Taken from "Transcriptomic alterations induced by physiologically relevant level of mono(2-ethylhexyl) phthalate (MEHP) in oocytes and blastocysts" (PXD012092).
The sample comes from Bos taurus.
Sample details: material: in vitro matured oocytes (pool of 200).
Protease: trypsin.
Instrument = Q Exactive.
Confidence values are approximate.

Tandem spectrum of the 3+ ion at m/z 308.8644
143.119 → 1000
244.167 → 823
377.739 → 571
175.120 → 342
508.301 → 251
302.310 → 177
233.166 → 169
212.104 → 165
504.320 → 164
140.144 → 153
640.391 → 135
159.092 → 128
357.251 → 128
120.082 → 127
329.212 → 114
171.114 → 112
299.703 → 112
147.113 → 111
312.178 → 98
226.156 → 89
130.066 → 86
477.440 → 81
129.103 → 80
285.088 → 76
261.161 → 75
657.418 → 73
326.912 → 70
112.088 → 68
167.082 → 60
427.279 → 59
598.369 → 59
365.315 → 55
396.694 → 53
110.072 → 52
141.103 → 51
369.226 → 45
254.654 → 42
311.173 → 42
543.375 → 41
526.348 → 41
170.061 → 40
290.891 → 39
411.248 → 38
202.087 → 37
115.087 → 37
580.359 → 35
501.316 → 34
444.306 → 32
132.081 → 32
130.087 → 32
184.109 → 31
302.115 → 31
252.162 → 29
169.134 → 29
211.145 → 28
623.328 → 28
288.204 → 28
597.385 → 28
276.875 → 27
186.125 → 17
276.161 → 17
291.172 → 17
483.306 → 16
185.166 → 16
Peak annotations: imm R-NH3 (112.088); a(2) (143.119); b(2) (171.114); y(1) (175.120); y(6)+++ (252.162); int(PNV) (311.173); y(5)++ (329.212); y(6)-NH3++ (369.226); y(6)++ (377.739); y(3)-NH3 (427.279); y(3) (444.306); int(NVLR) (483.306); y(4)-NH3 (526.348); y(4) (543.375); int(PNVLR) (580.359); y(5)-NH3 (640.391); y(5) (657.418)
ID: GIPNVLRR 0.99
Mods: none
Elemental formula: C40H73N15O10
Calculated monoisotopic mass: 923.5665 Da
Precursor error: +5.3 ppm
Matched intensity: 40%
Bond coverage: 5 of 7
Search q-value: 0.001
Neutral mass: 923.571 Da
Order not shown by the fragments: G1-I2, L6-R7